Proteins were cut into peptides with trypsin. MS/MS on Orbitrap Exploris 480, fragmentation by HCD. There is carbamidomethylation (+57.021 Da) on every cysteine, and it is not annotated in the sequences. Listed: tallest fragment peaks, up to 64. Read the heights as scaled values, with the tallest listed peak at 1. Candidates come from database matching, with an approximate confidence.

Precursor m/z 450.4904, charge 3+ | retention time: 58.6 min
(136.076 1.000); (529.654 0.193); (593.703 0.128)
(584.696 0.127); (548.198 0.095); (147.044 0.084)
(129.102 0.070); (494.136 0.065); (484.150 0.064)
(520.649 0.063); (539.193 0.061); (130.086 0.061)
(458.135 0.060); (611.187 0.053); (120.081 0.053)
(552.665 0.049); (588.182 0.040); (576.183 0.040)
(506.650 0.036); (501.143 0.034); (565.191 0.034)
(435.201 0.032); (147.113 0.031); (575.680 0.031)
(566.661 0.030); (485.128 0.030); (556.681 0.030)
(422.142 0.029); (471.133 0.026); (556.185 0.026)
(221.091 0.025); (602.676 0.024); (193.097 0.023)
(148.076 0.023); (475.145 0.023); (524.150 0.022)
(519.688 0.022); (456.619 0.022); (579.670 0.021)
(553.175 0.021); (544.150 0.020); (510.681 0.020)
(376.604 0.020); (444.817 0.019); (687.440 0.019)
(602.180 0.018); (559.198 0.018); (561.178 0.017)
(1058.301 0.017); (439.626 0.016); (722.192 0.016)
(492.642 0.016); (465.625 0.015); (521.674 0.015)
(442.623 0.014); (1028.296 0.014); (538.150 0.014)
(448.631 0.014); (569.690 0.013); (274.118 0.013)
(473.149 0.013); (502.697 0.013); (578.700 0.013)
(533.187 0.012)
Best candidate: YGSFFCDCGAK + a calcium ion in place of two protons (+37.947 Da) (site open)
Assignment confidence: fairly high
Neutral mass: 1348.449 Da
Interpreted peaks: 120.08 imm. F, 129.10 y1-H2O, 130.09 y1-NH3, 136.08 imm. Y, 147.11 y1, 193.10 a2, 221.09 b2, 435.20 y4, 439.63 y7-NH3^2, 444.82 precursor-NH3^3, 521.67 y8^2, 556.19 y9-H2O^2, 556.68 y9-NH3^2, 565.19 y9^2, 584.70 y10-H2O^2, 593.70 y10^2